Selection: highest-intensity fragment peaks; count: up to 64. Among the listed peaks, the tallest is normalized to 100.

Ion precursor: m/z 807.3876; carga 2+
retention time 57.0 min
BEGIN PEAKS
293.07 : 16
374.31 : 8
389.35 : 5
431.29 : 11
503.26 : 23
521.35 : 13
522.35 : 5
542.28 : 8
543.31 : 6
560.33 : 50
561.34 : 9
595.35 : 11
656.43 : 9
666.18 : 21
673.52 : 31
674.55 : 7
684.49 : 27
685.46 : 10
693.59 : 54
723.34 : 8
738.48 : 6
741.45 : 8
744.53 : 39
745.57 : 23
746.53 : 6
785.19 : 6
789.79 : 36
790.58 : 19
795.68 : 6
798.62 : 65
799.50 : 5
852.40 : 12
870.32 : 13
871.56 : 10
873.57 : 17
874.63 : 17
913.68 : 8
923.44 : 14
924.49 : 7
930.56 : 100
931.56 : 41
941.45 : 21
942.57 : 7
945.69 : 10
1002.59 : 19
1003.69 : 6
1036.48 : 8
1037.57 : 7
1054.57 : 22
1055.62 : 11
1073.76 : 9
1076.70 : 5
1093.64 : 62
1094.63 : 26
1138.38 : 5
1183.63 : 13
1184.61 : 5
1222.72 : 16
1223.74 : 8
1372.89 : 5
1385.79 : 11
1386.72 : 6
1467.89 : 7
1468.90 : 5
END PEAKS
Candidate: EVYEYGEAIENGLK
Est. probability: 99%
Modified residues: none
Elemental formula: C72H108N16O26
Error: -0.9 ppm
Explained intensity: 74%
Bond coverage: 9 of 13
Protein match: Cystathionine beta-lyase family protein involved in aluminum resistance (SAMN02745229_01078, A0A1M5WMY5)
Residues: 18-31
Species: Butyrivibrio fibrisolvens
Order not fixed by the main ion series: E1-V2, N11-K14
Assignments: b(3)-H2O = 374.31 | y(4) = 431.29 | b(4)-H2O = 503.26 | b(4) = 521.35 | b(4) 13C = 522.35 | y(5) = 560.33 | y(5) 13C = 561.34 | y(6)-NH3 or a(5) = 656.43 | y(6) = 673.52 | y(6) 13C = 674.55 | b(5) or y(12)-H2O++ = 684.49 | y(12)++ = 693.59 | b(6)-H2O = 723.34 | b(6) = 741.45 | y(7) = 744.53 | y(7) 13C = 745.57 | prec-H2O++ = 798.62 | b(7)-H2O = 852.40 | b(7) = 870.32 | y(8) = 873.57 | b(8)-H2O = 923.44 | y(9) = 930.56 | y(9) 13C = 931.56 | b(8) = 941.45 | b(8) 13C = 942.57 | b(9)-H2O = 1036.48 | b(9) = 1054.57 | b(9) 13C = 1055.62 | y(10)-NH3 = 1076.70 | y(10) = 1093.64 | y(10) 13C = 1094.63 | b(10) = 1183.63 | b(10) 13C = 1184.61 | y(11) = 1222.72 | y(11) 13C = 1223.74 | y(12) = 1385.79 | y(12) 13C = 1386.72

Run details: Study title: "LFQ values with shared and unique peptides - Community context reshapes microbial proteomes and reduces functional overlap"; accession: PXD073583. Conditions of this sample: medium: YCFA medium. Enzyme: trypsin. The spectra were recorded with CID fragmentation. Fragment tolerance: 0.5 m/z.